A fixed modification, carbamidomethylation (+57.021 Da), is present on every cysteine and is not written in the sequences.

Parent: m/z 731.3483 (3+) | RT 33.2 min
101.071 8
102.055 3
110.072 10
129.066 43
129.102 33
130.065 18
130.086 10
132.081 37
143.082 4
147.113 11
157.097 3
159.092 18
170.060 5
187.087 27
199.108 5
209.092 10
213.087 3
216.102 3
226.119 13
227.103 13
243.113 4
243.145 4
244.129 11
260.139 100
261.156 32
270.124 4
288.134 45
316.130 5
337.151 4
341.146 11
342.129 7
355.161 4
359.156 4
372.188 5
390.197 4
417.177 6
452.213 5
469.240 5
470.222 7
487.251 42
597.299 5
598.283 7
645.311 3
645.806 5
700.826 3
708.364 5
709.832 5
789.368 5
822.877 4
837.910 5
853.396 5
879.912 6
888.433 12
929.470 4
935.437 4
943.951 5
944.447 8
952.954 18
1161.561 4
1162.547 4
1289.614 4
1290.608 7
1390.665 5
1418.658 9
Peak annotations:
m/z 101.07: immonium Q
m/z 102.06: immonium E
m/z 110.07: immonium H
m/z 129.10: y1-18
m/z 130.09: y1-17
m/z 147.11: y1
m/z 159.09: immonium W
m/z 187.09: y3-17(2+)
m/z 199.11: PE-28 internal
m/z 209.09: PE-18 internal
m/z 226.12: QP internal
m/z 227.10: PE internal
m/z 243.15: y2-18
m/z 244.13: y4(2+)
m/z 260.14: a2
m/z 261.16: y2
m/z 270.12: b2-18
m/z 288.13: b2
m/z 316.13: WE internal
m/z 337.15: QPE-18 internal
m/z 341.15: PEN internal
m/z 355.16: QPE internal
m/z 372.19: y6(2+)
m/z 390.20: y3
m/z 417.18: b3
m/z 469.24: y4-18
m/z 470.22: y4-17
m/z 487.25: y4
m/z 597.30: y5-18
m/z 598.28: y5-17
m/z 708.36: y11(2+)
m/z 789.37: b12(2+)
m/z 837.91: y13(2+)
m/z 853.40: b13(2+)
m/z 879.91: y14-17(2+)
m/z 888.43: y14(2+)
m/z 943.95: y15-18(2+)
m/z 944.45: y15-17(2+)
m/z 952.95: y15(2+)
Ranked matches:
#1 TWETMQHERHLQQPENK (confidence 0.99)
Calculated mass: 2191.0229 Da
Share of listed intensity explained: 73%
Bond coverage: 10 of 16
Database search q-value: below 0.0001
Source protein: Gasdermin-D (Gsdmd, Q9D8T2)
Protein positions: 130-146
Protein's organism: Mus musculus
Order not shown by the fragments: T1-W2, M5-Q6, H7-L11

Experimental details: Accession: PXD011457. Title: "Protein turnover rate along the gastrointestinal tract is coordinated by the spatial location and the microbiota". Sample source (organism): Mus musculus. Epithelial cells were lysed in boiling SDS buffer, digested with LysC by FASP and fractionated by SAX into pH fractions. Mucus samples were prepared by FASP with guanidinium chloride. Analysis was by nanoLC-MS/MS on a Q Exactive. Sample conditions: fraction: SAX fraction pH 11. The experiment used HCD for fragmentation.